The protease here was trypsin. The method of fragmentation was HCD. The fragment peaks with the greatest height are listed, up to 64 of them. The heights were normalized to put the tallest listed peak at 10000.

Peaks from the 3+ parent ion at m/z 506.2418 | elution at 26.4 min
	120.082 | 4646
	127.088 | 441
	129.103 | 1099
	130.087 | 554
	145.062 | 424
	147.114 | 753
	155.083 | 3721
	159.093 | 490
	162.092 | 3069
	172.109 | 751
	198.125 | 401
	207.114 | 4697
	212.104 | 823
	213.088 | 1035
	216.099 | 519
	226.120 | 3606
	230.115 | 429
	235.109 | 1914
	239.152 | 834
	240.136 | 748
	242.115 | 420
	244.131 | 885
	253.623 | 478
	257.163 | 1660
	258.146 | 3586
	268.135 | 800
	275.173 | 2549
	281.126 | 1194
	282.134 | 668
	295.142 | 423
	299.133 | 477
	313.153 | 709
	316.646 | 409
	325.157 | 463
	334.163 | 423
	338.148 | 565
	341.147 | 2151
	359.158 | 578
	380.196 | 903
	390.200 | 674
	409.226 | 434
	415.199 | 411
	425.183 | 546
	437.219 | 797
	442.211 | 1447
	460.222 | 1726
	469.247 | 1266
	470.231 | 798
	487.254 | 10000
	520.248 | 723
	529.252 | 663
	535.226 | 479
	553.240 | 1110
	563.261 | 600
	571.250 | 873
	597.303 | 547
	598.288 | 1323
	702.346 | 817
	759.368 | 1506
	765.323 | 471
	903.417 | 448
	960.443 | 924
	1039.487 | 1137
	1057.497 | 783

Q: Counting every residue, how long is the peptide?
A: Residue count: 16.

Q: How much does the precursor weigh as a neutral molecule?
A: 1515.704 Da [(m/z − 1.00728) × 3].

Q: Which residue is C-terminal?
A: It is lysine (K).

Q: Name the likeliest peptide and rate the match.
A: FSPGAPGGSGSQPN(+0.98)QK - 99%

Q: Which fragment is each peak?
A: 487.254 (y4) | 207.114 (a2) | 120.082 (imm(F)) | 155.083 (internal PG) | 226.120 (internal QP) | 258.146 (y2-NH3) | 275.173 (y2) | 341.147 (internal QPN(+0.98)) | 235.109 (b2) | 460.222 (b5) | 257.163 (y2-H2O) | 759.368 (y7) | 442.211 (b5-H2O) | 598.288 (y5-NH3) | 469.247 (y4-H2O) | 1039.487 (y11-H2O) | 129.103 (y1-H2O) | 213.088 (internal PN(+0.98)) | 960.443 (y10) | 380.196 (internal PGAPG) | 244.131 (y4^2+) | 212.104 (internal PGG) | 702.346 (y6) | 470.231 (y4-NH3) | 437.219 (internal PGAPGG) | 1057.497 (y11) | 147.114 (y1) | 520.248 (y11-H2O^2+) | 313.153 (internal SQP) | 390.200 (y3) | 529.252 (y11^2+) | 130.087 (y1-NH3) | 216.099 (internal SQ) | 903.417 (y9) | 127.088 (internal PG-CO) | 145.062 (internal GS) | 295.142 (internal SQP-H2O) | 242.115 (internal SPG) | 198.125 (internal QP-CO)

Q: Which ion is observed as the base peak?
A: m/z 487.254 is due to y4, that is, the last 4 residues (PNQK), charge 1+.

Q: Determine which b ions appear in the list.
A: b2 and b5.

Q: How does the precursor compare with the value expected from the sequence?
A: The mass error is +5.4 ppm, as the calculated m/z is 506.2391.